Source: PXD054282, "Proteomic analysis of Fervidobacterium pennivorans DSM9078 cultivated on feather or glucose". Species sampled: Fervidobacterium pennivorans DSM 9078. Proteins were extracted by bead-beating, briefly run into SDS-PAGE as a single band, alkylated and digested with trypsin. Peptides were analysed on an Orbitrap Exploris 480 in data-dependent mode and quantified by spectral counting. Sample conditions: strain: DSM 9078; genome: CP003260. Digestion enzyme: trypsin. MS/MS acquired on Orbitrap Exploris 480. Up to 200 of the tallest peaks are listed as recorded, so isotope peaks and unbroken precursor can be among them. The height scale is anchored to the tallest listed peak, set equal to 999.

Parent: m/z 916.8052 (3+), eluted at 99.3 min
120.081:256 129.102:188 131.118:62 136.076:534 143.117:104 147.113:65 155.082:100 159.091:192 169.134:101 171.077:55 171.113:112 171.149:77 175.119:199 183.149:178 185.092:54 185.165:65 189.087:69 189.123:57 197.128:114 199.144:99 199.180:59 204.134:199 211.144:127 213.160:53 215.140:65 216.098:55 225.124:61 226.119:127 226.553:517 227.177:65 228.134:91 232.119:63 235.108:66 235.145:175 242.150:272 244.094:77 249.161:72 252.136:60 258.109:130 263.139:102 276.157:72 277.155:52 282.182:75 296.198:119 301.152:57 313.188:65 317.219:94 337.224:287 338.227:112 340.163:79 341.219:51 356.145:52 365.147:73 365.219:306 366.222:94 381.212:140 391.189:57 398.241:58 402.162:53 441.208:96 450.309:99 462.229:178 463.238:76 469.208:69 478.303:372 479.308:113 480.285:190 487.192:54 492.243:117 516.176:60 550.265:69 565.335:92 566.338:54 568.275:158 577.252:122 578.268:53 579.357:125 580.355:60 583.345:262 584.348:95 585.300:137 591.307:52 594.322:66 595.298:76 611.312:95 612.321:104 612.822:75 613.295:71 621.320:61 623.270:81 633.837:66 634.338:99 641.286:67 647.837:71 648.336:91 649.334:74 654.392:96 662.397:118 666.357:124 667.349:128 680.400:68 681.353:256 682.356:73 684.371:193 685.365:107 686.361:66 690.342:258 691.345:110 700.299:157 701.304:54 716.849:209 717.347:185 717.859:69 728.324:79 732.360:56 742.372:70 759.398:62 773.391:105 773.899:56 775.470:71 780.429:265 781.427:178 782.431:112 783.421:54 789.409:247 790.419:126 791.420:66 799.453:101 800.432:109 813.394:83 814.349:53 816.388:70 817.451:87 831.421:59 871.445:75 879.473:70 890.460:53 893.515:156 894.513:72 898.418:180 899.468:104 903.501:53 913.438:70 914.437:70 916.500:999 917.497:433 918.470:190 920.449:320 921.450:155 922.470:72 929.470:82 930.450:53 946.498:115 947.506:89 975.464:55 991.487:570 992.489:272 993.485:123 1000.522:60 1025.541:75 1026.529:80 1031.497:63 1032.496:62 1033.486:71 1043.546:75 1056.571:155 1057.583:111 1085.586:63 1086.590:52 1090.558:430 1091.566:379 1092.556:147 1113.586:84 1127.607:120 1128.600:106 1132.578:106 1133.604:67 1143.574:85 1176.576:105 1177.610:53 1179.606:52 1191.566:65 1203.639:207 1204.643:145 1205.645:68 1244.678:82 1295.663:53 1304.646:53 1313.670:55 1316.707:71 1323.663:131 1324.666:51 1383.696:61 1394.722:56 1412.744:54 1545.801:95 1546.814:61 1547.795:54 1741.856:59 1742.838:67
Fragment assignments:
175.119  y1+ +R
391.189  y3+ +TD
462.229  y4+ +A
577.252  y5+ +D
690.342  y6+ +I
789.409  y7+ +V
920.449  y8+ +M
991.487  y9+ +A
1090.558  y10+ +V
1203.639  y11+ +L
1316.707  y12+ +L
242.150  b2+ +LQ
313.188  b3+ +A
654.392  b6+ +NKV
817.451  b7+ +Y
946.498  b8+ +E
1132.578  b9+ +W
595.298  b10++ +G
716.849  b12++ +NE
773.391  b13++ +L
879.473  b15++ +LV
1179.606  b21++
225.124  b2-NH3+
799.453  b7-H2O+
800.432  b7-NH3+
929.470  b8-NH3+
487.192  EWGN internal
136.076  imm(Y)
159.091  imm(W)
691.345  y6+ iso1
717.347  b12++ iso1
773.899  b13++ iso1
790.419  y7+ iso1
791.420  y7+ iso2
921.450  y8+ iso1
947.506  b8+ iso1
992.489  y9+ iso1
993.485  y9+ iso2
1091.566  y10+ iso1
1204.643  y11+ iso1
1205.645  y11+ iso2
Best match: LQANKVYEWGNELLVAMVIDATDR
Estimated probability: 99%
Other possibilities: none in contention
PTMs: none | Elemental formula: C122H194N32O38S | Precursor mass error: -0.5 ppm | Share of listed intensity explained: 29% | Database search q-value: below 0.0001 | Taxon: Fervidobacterium pennivorans